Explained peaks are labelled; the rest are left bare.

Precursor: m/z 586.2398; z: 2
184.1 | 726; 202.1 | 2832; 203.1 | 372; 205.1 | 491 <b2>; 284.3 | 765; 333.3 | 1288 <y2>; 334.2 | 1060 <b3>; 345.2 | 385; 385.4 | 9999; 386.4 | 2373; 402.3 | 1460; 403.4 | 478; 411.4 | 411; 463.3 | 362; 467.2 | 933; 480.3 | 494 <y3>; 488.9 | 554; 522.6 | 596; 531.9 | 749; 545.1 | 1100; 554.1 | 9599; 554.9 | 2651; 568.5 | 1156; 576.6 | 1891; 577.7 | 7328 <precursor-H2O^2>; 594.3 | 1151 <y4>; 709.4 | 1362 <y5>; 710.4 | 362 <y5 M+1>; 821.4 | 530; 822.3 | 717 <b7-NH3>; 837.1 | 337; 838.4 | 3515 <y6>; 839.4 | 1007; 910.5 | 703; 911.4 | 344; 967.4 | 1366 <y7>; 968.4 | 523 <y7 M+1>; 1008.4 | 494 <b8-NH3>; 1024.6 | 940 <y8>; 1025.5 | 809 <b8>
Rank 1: M[Oxidation]GEEDNFWK - near certain, 99%
Elemental formula: C51H70N12O18S; Theoretical neutral mass: 1170.4652 Da; Intensity explained: 34%; Bond coverage: 8 of 8; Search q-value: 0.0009; From protein: Alanine--tRNA ligase (alaS, B1XP68); Position in protein: 155-163; Measured neutral mass: 1170.465 Da; Order taken from the database: none

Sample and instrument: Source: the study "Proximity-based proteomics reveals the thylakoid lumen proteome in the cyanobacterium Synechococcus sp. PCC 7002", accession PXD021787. The study's record names Synechococcus sp. and Picosynechococcus sp. PCC 7002. The sample: strain: PCC 7002; material: cells; medium: A+ medium, 37 °C, continuous light; treatment: biotin-phenol 2.5 mM 30 min then H2O2 10 mM 1 min (APEX2 labelling); extract: streptavidin enrichment of biotinylated proteins, on-bead trypsin digest. Peptides were produced with trypsin as the protease. Analysis was carried out on Q Exactive HF-X. MS2 resolution: low (0.5 m/z tolerance).